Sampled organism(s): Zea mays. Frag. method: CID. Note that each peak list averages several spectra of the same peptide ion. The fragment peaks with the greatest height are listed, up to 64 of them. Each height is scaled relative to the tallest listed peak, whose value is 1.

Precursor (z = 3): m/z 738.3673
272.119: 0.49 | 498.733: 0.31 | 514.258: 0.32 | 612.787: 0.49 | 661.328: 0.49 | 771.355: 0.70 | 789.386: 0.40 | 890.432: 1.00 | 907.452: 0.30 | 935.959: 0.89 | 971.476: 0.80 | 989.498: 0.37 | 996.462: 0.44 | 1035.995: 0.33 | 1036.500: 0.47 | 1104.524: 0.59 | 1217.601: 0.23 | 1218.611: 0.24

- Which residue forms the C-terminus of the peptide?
  K, that is, lysine.

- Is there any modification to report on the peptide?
  No modifications to list.

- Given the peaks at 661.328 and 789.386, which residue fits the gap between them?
  The interval measures 128.058 and matches glutamine (Q), residue mass 128.059.

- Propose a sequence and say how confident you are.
  AAEAGGDKAPQIDVTQFGYFK (confidence 99%)

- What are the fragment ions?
  272.119 = b3, 498.733 = b11(2+), 514.258 = y4, 612.787 = b13(2+), 661.328 = y5, 771.355 = b9, 789.386 = y6, 890.432 = y7, 907.452 = y16(2+), 935.959 = y17(2+), 971.476 = y18(2+), 989.498 = y8, 996.462 = b11, 1035.995 = y19(2+), 1036.500 = y19(2+) isotope, 1104.524 = y9, 1217.601 = y10, 1218.611 = y10 isotope

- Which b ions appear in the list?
  b3, b9, b11 and b13.

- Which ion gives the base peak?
  Peak at m/z 890.432, assigned y7: the last 7 residues (TQFGYFK), charge 1+.